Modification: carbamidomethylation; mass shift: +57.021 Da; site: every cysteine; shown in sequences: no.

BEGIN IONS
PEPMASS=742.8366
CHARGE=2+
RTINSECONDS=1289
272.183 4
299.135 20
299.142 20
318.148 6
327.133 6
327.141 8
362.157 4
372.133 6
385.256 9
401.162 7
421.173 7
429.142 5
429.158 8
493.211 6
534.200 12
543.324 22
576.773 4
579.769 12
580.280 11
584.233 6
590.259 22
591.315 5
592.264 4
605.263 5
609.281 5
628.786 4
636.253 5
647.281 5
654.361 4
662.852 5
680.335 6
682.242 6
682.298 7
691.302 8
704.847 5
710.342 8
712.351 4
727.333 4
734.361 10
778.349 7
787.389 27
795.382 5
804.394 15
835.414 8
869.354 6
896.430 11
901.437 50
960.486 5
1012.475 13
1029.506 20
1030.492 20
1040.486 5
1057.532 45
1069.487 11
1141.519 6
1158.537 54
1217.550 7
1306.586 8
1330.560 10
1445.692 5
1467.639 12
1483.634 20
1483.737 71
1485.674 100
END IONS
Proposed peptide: YYEQNDESALPR
P(correct): 99%
Alternatives: none
Modified residues: none
Precursor mass error: +0.5 ppm
Matched intensity: 31%
Protein's organism: Escherichia coli
Precursor neutral mass: 1483.659 Da
Residues whose order the peaks leave open: D6-E7, S8-A9, L10-R12
Ion assignments: a2+ (299.142), b2+ (327.133), y3+ (385.256), internal-YEQ (421.173), y5+ (543.324), y10++ (579.769), b4+ (584.233), y6-H2O+ (654.361), y7+ (787.389), y8+ (901.437), y9-NH3+ (1012.475), y9+ (1029.506), y10-NH3+ (1141.519), y10+ (1158.537)

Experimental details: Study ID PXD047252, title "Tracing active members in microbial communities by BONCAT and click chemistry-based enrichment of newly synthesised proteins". Species in the dataset: Saccharomyces cerevisiae and Escherichia coli str. K-12 substr. W3110. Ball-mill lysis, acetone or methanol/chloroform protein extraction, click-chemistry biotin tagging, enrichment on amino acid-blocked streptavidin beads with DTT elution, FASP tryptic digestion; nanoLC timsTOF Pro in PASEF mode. Sample details: extract: newly synthesised protein eluate (amino acid-blocked streptavidin beads). Cleavage enzyme: trypsin. The experiment used Bruker Daltonics timsTOF series as its mass spectrometer.